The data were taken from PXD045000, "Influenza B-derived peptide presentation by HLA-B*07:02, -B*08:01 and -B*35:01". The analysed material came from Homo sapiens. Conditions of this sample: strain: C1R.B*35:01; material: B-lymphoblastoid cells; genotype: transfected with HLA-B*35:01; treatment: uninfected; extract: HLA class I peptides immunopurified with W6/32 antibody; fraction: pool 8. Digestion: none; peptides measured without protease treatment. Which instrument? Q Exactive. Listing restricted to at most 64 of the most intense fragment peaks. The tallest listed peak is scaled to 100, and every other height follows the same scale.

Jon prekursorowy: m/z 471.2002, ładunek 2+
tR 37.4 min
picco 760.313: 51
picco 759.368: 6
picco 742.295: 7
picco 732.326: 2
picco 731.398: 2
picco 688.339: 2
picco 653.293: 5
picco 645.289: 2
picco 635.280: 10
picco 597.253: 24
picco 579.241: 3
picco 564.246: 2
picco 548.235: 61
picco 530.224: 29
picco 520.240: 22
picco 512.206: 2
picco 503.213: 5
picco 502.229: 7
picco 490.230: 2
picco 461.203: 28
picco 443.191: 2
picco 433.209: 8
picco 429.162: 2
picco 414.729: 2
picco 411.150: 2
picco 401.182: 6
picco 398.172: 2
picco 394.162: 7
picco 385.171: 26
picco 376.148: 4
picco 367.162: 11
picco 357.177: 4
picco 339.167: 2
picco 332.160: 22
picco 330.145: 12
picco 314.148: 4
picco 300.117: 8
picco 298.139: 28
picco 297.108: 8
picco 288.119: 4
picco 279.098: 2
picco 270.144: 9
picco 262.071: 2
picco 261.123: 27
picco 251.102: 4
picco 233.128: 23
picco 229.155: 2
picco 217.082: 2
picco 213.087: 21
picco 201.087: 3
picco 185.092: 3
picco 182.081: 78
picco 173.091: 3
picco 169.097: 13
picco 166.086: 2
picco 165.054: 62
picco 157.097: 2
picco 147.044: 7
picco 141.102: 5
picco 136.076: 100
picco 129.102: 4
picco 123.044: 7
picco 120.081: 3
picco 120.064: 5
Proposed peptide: YPAESPDY
Reliability: fairly confident, 95%
Alternative assignments: PYAESPDY, doubtful, 5%
Monoisotopic mass: 940.3814 Da
Error: +4.7 ppm
Intensity explained: 76%
Backbone bonds with an ion: 6 of 7
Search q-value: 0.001
Organism: Homo sapiens
Observed mass: 940.386 Da
Marked peaks (first sequence): Imm-Y at 136.076, internal PA-CO at 141.102, internal SP-CO at 157.097, internal PA at 169.097, internal AE-CO at 173.091, y1 at 182.081, internal SP at 185.092, internal AE at 201.087, internal PD at 213.087, internal ES at 217.082, a2 at 233.128, b2 at 261.123, y2-H2O at 279.098, internal AES at 288.119, y2 at 297.108, internal PAE at 298.139, internal SPD at 300.117, b3-H2O at 314.148, b3 at 332.160, y3-H2O at 376.148, internal PAES at 385.171, y3 at 394.162, internal ESPD at 429.162, a4 at 433.209, b4-H2O at 443.191, b4 at 461.203, a5 at 520.240, b5-H2O at 530.224, b5 at 548.235, internal PAESPD at 597.253, b6 at 645.289, b7 at 760.313